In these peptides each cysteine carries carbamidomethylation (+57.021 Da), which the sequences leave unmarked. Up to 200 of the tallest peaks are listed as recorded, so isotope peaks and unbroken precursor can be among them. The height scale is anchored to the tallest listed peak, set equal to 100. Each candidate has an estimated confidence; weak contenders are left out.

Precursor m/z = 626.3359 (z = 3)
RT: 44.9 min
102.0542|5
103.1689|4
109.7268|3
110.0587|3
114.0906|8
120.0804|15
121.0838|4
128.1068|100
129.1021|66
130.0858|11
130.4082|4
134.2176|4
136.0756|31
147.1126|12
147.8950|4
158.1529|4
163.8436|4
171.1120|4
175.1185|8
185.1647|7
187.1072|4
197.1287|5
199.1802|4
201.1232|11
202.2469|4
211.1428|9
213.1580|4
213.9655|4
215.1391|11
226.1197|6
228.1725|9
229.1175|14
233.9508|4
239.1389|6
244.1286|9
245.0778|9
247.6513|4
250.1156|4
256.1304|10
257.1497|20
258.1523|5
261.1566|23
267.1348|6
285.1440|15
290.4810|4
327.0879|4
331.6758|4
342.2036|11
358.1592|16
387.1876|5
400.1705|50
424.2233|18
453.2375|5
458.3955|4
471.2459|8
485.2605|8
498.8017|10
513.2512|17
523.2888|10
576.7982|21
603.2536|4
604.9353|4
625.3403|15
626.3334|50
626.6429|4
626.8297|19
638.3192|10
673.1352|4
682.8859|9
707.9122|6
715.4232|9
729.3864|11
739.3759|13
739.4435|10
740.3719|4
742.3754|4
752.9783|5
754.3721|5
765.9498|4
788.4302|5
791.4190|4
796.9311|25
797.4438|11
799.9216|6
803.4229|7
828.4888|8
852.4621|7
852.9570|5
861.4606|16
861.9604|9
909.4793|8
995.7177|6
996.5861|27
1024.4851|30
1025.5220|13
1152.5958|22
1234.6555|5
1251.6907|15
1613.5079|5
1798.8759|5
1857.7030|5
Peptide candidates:
1) [Acetyl]-LEDLIVKDGLTDVYNK (confident)
Modifications: acetylation on the N-terminus; Elemental formula: C84H137N19O29; Mass error: +1.5 ppm; Intensity explained: 66%; Observed mass: 1875.986 Da
Assigned peaks: Imm-E (102.0542), a1 (128.1068), y1-H2O (129.1021), y1-NH3 (130.0858), Imm-Y (136.0756), y1 (147.1126), internal GL (171.1120), internal LT-H2O (197.1287), internal DL-CO (201.1232), internal LT (215.1391), internal VK (228.1725), internal DL (229.1175), y2-NH3 (244.1286), internal ED (245.0778), a2 (257.1497), a2 isotope (258.1523), y2 (261.1566), b2-H2O (267.1348), b2 (285.1440), internal DLI (342.2036), internal EDL (358.1592), internal DGLT (387.1876), b3 (400.1705), y3 (424.2233), internal EDLI (471.2459), a4 (485.2605), b4 (513.2512), y4 (523.2888), y10^2 (576.7982), p^3 (626.3334), y5 (638.3192), y12^2 (682.8859), y6 (739.3759), y14-NH3^2 (788.4302), y14^2 (796.9311), b14-H2O^2 (799.9216), y7 (852.4621), y15^2 (861.4606), y15^2 isotope (861.9604), y8 (909.4793), y9 (1024.4851), y10 (1152.5958), y11-NH3 (1234.6555)

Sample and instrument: Sample organism: Homo sapiens. The protease here was trypsin. For these spectra the fragmentation method was HCD.